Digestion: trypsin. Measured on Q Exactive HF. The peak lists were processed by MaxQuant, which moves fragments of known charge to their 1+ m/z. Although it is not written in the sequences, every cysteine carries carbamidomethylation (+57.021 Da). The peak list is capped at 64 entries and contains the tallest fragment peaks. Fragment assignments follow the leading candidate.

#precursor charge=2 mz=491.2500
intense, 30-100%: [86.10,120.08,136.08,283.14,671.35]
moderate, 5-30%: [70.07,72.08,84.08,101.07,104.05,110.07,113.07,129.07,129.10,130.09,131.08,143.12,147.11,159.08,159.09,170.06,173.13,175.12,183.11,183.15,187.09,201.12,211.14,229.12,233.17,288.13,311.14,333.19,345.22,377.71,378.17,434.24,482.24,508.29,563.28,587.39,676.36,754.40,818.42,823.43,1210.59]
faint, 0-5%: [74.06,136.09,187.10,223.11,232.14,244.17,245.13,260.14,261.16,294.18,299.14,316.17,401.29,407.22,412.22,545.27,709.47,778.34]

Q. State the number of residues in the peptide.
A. Length: 7 residues.

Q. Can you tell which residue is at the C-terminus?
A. It is arginine (R).

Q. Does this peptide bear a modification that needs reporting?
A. Nope.

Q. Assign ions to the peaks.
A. 86.10 -> imm L/I, 120.08 -> imm F, 136.08 -> imm Y, 175.12 -> y1, 232.14 -> y2, 283.14 -> a2, 311.14 -> b2, 345.22 -> y3, 482.24 -> p-18^2+, 508.29 -> y4, 671.35 -> y5, 818.42 -> y6

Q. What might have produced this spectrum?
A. YFYYLGR, probability 90%

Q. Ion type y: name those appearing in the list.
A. y1, y2, y3, y4, y5 and y6.

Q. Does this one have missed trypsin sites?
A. No, none.

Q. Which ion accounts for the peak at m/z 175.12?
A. Assignment for m/z 175.12: y1, i.e. the last residue (R), charge 1+.